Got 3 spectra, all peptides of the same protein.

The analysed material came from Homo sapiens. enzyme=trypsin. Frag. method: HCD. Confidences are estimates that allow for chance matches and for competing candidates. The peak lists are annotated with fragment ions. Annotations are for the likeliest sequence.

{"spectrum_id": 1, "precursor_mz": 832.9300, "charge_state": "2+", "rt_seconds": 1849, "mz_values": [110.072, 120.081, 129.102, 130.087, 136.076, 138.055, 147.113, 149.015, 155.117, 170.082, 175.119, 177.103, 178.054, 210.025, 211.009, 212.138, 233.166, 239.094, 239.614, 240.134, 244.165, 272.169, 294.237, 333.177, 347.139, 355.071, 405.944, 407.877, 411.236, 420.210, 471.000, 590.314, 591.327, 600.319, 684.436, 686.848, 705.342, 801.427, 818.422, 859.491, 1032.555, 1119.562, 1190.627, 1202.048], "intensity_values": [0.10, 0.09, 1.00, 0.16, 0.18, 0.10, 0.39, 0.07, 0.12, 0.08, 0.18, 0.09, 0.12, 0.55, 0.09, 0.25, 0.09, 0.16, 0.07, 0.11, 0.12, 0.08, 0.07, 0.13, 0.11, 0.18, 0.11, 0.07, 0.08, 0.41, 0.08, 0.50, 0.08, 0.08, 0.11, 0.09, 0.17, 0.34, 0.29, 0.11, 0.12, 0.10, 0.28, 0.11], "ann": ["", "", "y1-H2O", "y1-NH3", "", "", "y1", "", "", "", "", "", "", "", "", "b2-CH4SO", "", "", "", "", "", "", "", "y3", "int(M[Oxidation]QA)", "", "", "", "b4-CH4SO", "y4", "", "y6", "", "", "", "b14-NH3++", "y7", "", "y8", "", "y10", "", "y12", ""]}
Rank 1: KM[Oxidation]QAASTLIDGLSGEK (0.99)

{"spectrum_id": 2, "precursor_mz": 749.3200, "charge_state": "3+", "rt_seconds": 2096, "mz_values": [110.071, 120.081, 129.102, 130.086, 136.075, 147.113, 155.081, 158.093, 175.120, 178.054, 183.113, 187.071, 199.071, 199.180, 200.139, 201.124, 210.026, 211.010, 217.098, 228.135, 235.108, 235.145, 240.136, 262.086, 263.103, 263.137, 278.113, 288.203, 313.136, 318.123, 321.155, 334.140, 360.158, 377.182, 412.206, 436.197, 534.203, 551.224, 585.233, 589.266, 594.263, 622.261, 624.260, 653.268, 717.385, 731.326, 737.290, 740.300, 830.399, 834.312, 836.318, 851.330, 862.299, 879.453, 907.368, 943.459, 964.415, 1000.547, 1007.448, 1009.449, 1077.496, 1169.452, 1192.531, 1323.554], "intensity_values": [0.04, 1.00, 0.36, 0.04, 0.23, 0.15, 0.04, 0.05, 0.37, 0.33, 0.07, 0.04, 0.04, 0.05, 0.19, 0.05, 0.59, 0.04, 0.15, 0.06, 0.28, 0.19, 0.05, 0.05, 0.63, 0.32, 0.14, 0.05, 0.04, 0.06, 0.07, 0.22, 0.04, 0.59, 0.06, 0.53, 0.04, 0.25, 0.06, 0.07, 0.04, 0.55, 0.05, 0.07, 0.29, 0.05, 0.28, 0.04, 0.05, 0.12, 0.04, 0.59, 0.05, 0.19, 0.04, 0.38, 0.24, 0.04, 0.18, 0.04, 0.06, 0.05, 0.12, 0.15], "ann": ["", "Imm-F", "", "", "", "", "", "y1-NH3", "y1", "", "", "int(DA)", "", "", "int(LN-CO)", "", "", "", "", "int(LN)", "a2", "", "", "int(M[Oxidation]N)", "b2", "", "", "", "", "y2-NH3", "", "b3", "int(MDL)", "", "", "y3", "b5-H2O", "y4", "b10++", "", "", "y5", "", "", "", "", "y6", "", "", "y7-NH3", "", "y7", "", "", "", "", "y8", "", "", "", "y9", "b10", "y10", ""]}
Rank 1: FDAAM[Oxidation]NEKMDLLNDADTC[Carbamidomethyl]R (0.95)

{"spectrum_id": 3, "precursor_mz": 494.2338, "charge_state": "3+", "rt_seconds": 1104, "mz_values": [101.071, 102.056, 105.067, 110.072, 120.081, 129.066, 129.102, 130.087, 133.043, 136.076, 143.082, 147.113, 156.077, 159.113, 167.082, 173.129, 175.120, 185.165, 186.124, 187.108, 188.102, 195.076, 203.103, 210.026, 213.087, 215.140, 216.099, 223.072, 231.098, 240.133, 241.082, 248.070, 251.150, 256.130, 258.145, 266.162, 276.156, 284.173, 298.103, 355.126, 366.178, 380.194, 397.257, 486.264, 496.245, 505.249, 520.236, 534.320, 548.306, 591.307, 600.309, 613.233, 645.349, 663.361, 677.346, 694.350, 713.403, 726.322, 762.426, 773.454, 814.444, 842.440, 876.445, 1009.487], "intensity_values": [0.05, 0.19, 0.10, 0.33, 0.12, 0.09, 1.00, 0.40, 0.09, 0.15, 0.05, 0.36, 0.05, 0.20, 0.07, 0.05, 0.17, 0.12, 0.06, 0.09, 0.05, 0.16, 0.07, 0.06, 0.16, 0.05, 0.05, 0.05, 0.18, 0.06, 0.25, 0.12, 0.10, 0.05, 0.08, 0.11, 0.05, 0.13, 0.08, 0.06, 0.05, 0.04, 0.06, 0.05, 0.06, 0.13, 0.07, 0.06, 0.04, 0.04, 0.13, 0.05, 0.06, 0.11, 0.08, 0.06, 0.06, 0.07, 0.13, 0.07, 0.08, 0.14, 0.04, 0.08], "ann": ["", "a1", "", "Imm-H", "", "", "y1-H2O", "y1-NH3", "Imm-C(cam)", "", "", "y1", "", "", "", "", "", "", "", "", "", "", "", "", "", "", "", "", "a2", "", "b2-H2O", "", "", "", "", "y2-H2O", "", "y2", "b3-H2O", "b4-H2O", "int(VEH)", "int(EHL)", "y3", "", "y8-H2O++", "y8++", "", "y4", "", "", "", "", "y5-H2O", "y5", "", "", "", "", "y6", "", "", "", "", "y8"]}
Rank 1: EEGGVSC[Carbamidomethyl]VEHLHK (0.99)

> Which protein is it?
Dynein axonemal heavy chain 8 (DNAH8, Q96JB1).